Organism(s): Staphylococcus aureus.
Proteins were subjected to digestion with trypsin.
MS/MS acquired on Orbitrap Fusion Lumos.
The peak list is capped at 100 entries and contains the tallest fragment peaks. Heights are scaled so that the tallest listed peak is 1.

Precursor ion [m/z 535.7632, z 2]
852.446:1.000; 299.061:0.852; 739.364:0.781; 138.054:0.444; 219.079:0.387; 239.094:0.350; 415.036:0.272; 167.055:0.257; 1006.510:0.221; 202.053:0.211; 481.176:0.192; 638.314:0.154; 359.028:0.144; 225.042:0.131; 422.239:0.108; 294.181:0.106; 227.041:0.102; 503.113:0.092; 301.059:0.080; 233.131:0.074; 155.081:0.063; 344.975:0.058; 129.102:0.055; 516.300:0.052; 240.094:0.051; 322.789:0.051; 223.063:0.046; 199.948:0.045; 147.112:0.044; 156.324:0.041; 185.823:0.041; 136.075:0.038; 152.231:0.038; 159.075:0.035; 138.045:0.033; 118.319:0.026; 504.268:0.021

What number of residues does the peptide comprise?
A total of 10 residues.

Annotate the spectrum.
147.112: y1
294.181: y2
422.239: y4
638.314: y6
739.364: y7
852.446: y8
219.079: b2
129.102: y1-H2O
155.081: b2-CH4SO

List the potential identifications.
AM[+15.9949]ITSEGAFK (prob. 99%)

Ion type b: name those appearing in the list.
b2.

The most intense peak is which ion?
m/z 852.446 is y8: the last 8 residues (ITSEGAFK), charge 1+.

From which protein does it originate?
MntC (mntC, Q8VQS9), residues 204 to 213 (shared; other genes: 1).